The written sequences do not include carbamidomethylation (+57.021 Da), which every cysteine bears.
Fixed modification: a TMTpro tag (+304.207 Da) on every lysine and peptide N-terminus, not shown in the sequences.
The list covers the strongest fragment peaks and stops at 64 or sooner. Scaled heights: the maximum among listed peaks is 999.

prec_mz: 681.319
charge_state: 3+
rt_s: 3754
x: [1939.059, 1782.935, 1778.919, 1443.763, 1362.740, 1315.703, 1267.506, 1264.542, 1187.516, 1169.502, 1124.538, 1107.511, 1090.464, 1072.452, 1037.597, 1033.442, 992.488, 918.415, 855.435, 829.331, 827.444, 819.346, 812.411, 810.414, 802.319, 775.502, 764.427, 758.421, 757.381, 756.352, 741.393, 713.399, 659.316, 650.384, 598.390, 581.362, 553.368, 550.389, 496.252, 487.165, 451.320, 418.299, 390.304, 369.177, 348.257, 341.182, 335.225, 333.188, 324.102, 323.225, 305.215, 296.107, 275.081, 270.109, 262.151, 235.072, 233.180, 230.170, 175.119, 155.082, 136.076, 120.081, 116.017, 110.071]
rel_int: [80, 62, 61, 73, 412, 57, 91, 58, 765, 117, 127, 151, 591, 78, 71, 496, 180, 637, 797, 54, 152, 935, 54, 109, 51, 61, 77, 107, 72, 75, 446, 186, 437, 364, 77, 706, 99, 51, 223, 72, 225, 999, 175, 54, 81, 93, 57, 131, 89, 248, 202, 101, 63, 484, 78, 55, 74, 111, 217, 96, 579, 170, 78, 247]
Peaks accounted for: {"imm(Y)": 136.08, "int(PG)": 155.08, "y1": 175.12, "y2": 262.15, "int(PGD)": 270.11, "int(CN)": 275.08, "int(YC-CO)": 296.11, "cleaved tag": 305.22, "int(YC)": 324.10, "y3": 333.19, "int(PGDV)": 369.18, "a1": 390.30, "b1": 418.30, "int(CYY)": 487.17, "y4": 496.25, "a2": 553.37, "b2": 581.36, "y5": 659.32, "a3": 713.40, "b3": 741.39, "y6-NH3": 802.32, "y6": 819.35, "a4": 827.44, "b4": 855.44, "y7": 918.42, "b6-NH3": 992.49, "y8": 1033.44, "y9-H2O": 1072.45, "y9": 1090.46, "b7-NH3": 1107.51, "b7": 1124.54, "y10-H2O": 1169.50, "y10": 1187.52}
Possible sequences:
* LYCNPGDVCYYASR: high
Modifications: only the fixed ones
Elemental formula: C83[13C]7H133N21[15N]2O27S2
Calculated mass: 2040.9358 Da
Intensity explained: 75%
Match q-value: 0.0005
Taxon: Rattus norvegicus
Specificity: one end was not made by the enzyme
Stretches of unproven order: none

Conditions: The biological source of the sample is Rattus norvegicus. Experimental condition: material: hippocampus; time: aged (70 weeks old at start); tmt mix: ethanol gavage and water gavage rats; fraction: 4. enzyme=trypsin. Spectrometer: Q Exactive HF.